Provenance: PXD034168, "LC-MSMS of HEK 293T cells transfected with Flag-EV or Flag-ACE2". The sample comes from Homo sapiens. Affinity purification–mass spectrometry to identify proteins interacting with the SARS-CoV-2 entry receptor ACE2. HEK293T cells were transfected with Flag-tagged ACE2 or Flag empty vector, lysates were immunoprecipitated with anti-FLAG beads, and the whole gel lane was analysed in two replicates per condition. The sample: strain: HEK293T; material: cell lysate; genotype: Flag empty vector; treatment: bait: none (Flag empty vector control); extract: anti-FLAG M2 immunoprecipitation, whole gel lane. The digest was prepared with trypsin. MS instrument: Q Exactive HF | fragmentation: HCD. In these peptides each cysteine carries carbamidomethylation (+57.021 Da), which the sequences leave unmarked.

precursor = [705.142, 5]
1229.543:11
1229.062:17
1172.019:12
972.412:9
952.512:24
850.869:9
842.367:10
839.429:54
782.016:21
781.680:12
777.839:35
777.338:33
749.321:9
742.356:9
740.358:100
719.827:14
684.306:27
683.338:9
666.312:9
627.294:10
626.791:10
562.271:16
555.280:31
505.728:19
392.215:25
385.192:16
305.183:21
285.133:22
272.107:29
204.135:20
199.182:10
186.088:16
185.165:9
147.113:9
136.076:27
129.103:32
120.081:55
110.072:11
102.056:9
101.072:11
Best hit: unknown